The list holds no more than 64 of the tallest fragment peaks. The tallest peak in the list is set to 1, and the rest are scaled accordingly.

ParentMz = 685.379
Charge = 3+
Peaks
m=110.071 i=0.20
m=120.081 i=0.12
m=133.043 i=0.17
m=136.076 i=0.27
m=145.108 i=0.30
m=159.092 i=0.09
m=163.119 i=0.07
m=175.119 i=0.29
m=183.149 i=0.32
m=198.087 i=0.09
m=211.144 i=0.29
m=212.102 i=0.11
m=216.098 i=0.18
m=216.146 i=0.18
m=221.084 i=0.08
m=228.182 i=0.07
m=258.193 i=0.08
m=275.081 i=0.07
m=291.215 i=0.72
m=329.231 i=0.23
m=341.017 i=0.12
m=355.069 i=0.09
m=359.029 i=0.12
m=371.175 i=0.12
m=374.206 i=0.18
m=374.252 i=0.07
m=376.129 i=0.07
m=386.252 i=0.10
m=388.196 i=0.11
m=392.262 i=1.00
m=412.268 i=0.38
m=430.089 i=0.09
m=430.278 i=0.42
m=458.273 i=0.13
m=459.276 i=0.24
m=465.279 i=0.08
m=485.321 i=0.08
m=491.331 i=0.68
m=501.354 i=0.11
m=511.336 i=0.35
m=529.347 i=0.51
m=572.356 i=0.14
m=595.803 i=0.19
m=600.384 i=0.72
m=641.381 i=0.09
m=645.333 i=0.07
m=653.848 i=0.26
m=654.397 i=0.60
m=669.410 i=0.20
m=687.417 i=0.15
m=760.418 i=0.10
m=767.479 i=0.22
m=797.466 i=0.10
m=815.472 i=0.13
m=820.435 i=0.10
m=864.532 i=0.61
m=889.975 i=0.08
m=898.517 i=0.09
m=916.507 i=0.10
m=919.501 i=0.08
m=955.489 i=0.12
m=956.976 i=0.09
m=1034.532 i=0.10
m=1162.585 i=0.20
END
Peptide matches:
#1 (itraq4)-AITVASQTNC(cam)PLYVTK(itraq4) (0.99)
Calculated monoisotopic mass: 2053.1121 Da
Bond coverage: 13 of 15
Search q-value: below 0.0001
Protein: Dihydropyrimidinase-related protein 3 (Dpysl3, Q62188)
Species: Mus musculus
Observed mass: 2053.115 Da
Peak annotations: 392.262 is y2 | 291.215 is y1 | 600.384 is b5 | 491.331 is y3 | 864.532 is y6 | 654.397 is y4 | 529.347 is b4 | 430.278 is b3 | 412.268 is b3-H2O | 511.336 is b4-H2O | 183.149 is internal PL-CO | 145.108 is cleaved tag | 211.144 is internal PL | 136.076 is imm Y | 329.231 is b2 | 767.479 is y5 | 669.410 is b6-H2O | 216.146 is b1 | 374.206 is internal PLY | 216.098 is internal SQ | 133.043 is imm C(cam) | 687.417 is b6 | 815.472 is b7 | 371.175 is internal C(cam)PL | 501.354 is a4 | 797.466 is b7-H2O | 898.517 is b8-H2O | 198.087 is internal SQ-H2O | 275.081 is internal NC(cam) | 376.129 is internal TNC(cam) | 374.252 is y2-H2O

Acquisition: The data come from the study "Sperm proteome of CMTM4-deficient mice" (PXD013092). The material is from Mus musculus. Peptides were produced with trypsin as the protease. The instrument in this experiment was Q Exactive.